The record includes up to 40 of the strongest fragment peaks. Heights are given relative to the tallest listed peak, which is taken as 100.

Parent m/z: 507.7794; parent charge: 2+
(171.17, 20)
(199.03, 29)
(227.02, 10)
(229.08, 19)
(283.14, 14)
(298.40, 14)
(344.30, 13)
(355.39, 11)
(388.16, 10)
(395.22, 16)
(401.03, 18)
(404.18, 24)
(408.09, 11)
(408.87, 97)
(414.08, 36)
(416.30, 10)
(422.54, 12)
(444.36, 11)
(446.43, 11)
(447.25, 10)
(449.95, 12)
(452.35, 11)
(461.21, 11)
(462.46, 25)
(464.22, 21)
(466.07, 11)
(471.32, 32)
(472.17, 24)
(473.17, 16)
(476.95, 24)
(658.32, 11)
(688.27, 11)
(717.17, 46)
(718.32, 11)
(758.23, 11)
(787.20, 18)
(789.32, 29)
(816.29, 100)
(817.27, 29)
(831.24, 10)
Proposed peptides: no peptide assigned
Precursor neutral mass: 1013.544 Da

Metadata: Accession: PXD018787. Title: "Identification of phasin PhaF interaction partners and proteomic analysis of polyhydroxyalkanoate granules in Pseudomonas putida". The sample was prepared from Pseudomonas putida KT2440. Enzyme: trypsin. MS2 spectra: CID, acquired on LTQ Orbitrap Velos. Fragment tolerance: 0.5 m/z.